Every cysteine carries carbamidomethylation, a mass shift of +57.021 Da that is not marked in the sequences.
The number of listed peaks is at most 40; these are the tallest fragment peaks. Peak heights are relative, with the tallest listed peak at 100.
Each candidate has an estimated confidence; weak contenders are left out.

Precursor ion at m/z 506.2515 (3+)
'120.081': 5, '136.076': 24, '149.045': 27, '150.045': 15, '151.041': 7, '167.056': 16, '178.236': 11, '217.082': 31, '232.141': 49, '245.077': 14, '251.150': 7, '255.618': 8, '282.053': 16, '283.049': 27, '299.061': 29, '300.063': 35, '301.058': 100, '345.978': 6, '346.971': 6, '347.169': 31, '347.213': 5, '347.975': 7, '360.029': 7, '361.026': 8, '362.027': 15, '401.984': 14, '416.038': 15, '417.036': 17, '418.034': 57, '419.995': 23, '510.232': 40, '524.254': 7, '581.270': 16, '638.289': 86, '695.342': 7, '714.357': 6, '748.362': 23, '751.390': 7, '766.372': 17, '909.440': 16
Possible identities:
1. DEILHSALGAYDGR | 99%
Modifications: none
Molecular formula: C65H101N19O23
Mass error: +0.6 ppm
Backbone bonds with an ion: 9 of 13
Source protein: Acyl-coenzyme A oxidase (LOC113496444, A0A7E5VT76)
Order not fixed by the main ion series: D1-E2, I3-H5, G13-R14
Identified fragments: y2 (232.141), y3 (347.169), y4 (510.232), y4++ (255.618), y5 (581.270), y6 (638.289), y9 (909.440), b2 (245.077), b6 (695.342), b7 (766.372), b7-H2O (748.362), a2 (217.082), int. LH (251.150), immonium Y (136.076)

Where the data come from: The study covers Spodoptera frugiperda and Trichoplusia ni. Digestion: trypsin. Fragments with a clear isotope pattern were recalculated as singly charged ions.